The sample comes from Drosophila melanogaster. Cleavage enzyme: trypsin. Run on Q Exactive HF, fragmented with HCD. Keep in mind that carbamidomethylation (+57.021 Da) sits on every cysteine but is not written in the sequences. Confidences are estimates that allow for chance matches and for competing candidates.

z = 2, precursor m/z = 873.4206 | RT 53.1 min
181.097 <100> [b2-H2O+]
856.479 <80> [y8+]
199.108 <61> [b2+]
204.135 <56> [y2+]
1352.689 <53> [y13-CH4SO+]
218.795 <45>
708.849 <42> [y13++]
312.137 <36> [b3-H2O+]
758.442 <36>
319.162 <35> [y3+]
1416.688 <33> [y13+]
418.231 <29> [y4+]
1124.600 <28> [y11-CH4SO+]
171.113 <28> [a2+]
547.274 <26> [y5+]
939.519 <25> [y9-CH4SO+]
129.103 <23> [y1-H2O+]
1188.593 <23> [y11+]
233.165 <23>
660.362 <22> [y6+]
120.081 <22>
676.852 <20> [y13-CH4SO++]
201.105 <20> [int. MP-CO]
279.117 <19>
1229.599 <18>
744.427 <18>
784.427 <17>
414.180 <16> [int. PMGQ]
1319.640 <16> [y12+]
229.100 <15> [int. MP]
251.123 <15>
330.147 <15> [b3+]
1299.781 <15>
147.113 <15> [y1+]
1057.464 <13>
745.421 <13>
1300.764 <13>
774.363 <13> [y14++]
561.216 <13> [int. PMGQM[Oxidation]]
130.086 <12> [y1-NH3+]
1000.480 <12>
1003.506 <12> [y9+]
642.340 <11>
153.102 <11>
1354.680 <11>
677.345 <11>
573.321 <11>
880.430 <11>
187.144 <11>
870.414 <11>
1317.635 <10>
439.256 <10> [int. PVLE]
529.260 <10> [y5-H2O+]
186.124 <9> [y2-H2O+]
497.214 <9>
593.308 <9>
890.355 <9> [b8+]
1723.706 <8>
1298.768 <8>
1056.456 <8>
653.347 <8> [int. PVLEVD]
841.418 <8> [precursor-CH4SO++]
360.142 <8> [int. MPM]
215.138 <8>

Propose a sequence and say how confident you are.
PTMPMGQM[Oxidation]PVLEVDGK (very strong)

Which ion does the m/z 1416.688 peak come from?
The peak at m/z 1416.688 belongs to y13+, i.e. the last 13 residues (PMGQMPVLEVDGK), charge 1+.

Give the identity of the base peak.
The identity of the m/z 181.097 peak is b2-H2O+: the first 2 residues (PT), charge 1+ after loss of water.

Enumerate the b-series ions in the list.
b2, b3 and b8.

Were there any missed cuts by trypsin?
It has none.